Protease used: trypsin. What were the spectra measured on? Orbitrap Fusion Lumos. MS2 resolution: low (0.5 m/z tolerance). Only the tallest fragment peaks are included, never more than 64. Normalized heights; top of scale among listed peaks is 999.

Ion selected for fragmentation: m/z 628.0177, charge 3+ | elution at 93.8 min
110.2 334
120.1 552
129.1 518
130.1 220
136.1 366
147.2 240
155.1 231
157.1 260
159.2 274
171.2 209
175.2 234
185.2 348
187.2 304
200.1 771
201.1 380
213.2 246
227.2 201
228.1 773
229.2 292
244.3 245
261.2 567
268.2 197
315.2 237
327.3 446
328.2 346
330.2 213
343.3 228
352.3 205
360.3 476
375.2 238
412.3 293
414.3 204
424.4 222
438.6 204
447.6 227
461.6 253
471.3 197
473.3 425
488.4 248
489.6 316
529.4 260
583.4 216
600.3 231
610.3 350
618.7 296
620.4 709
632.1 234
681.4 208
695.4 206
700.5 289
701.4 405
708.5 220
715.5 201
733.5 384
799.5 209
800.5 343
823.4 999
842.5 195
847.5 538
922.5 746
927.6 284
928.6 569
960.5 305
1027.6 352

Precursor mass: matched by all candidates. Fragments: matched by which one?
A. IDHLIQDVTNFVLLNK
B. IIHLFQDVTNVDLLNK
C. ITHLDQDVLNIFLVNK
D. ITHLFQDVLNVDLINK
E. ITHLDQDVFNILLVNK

ITHLDQDVLNIFLVNK, choice C. In terms of matched b and y ions, the counts are 9 for A, 6 for B, 16 for C, 8 for D and 11 for E.

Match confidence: secure, 99%
Identified fragments:
* 147.2 = y1 +K
* 261.2 = y2 +N
* 360.3 = y3 +V
* 473.3 = y4 +L
* 620.4 = y5 +F
* 733.5 = y6 +I
* 847.5 = y7 +N
* 424.4 = y7²⁺
* 960.5 = y8 +L
* 352.3 = b3 +ITH
* 708.5 = b6 +LDQ
* 823.4 = b7 +D
* 412.3 = b7²⁺
* 922.5 = b8 +V
* 461.6 = b8²⁺
* 632.1 = b11²⁺ +LNI
* 129.1 = y1-H2O
* 715.5 = y6-H2O
* 700.5 = y12-H2O²⁺
* 187.2 = a2
* 110.2 = imm H
* 120.1 = imm F